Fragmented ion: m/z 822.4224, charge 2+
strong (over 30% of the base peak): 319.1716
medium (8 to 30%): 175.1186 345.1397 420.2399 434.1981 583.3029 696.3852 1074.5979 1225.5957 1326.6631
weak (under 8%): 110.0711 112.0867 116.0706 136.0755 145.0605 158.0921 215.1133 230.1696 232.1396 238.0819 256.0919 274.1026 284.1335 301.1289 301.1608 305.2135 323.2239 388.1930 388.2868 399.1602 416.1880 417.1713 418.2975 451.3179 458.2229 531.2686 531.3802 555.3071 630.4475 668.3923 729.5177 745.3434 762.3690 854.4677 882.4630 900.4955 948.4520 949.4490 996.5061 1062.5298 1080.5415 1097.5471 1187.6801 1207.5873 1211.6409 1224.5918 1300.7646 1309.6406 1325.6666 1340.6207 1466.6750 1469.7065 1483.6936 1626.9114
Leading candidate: [+304.2071]-DYIWNTLN[+0.9840]SGR
Match confidence: 0.99
Mods: a TMTpro tag on the N-terminus and deamidation on N8; Calculated mass: 1642.8276 Da; Mass error: +1.6 ppm; Matched intensity: 65%; Backbone bonds with an ion: 10 of 10; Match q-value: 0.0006; Protein: Citrate synthase, mitochondrial (Cs, Q9CZU6); Location: 330-340; Precursor neutral mass: 1642.830 Da
Peak annotations: Imm-R-NH3 (112.0867), Imm-Y (136.0755), int SG (145.0605), y1-NH3 (158.0921), y1 (175.1186), y2-NH3 (215.1133), y2 (232.1396), int WN (301.1289), y3-H2O (301.1608), intact tag (305.2135), y3 (319.1716), y4-H2O (416.1880), y4-NH3 (417.1713), b1 (420.2399), y4 (434.1981), y9^2 (531.2686), a2 (555.3071), b2 (583.3029), a3 (668.3923), b3 (696.3852), y7-NH3 (745.3434), y7 (762.3690), a4 (854.4677), b4 (882.4630), y8 (948.4520), b5 (996.5061), b6 (1097.5471), y10 (1224.5918), b8 (1325.6666), b10 (1469.7065)

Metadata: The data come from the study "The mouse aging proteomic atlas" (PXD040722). The sample analysed here came from Mus musculus. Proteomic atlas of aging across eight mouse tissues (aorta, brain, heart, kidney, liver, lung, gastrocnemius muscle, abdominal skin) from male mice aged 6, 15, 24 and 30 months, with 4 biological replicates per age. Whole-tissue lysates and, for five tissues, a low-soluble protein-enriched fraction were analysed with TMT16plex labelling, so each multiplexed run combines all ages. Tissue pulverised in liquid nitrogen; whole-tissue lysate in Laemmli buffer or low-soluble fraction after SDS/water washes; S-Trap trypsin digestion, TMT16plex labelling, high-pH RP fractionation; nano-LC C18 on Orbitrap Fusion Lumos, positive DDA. The sample: strain: C57BL/6J; genotype: wild type; mixed in run: ages 6, 15, 24 and 30 months. Proteolysis: trypsin. MS used: Orbitrap Fusion Lumos.